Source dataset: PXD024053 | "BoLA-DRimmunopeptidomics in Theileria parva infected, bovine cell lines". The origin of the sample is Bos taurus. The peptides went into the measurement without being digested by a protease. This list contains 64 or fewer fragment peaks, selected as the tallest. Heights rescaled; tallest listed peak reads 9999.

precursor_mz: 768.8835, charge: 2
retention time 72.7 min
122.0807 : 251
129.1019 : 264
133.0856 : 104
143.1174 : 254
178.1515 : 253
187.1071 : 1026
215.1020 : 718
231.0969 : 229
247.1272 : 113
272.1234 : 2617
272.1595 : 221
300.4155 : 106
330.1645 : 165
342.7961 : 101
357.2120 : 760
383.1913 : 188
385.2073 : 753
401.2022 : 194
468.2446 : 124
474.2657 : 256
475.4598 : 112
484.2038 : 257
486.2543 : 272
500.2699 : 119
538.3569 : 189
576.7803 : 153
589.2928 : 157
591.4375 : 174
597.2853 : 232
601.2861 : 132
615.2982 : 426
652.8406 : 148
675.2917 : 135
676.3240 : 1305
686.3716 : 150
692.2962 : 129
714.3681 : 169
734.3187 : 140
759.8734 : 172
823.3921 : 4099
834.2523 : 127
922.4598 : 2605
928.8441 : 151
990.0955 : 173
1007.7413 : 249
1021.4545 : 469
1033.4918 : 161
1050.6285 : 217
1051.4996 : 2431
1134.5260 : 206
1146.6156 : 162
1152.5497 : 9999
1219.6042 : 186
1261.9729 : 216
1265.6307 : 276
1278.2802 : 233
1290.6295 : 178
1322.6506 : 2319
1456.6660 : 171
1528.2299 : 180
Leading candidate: DVGITEVFSDRADL (secure)
PTMs: none | Molecular formula: C66H105N17O25 | Theoretical neutral mass: 1535.7468 Da | Matched intensity: 85% | Bonds covered: 10 of 13 | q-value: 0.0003 | Precursor neutral mass: 1535.752 Da
Fragment ions: 187.11 is a2+, 215.10 is b2+, 231.10 is int TE, 247.13 is y2+, 272.12 is b3+, 272.16 is int GIT, 330.16 is int TEV, 357.21 is a4+, 385.21 is b4+, 401.20 is int GITE, 468.24 is b5-H2O+, 474.27 is y4+, 486.25 is b5+, 576.78 is y10++, 589.29 is y5+, 597.29 is b6-H2O+, 615.30 is b6+, 676.32 is y6+, 686.37 is a7+, 714.37 is b7+, 759.87 is prec-H2O++, 823.39 is y7+, 922.46 is y8+, 1033.49 is y9-H2O+, 1051.50 is y9+, 1152.55 is y10+, 1265.63 is y11+, 1290.63 is b12+, 1322.65 is y12+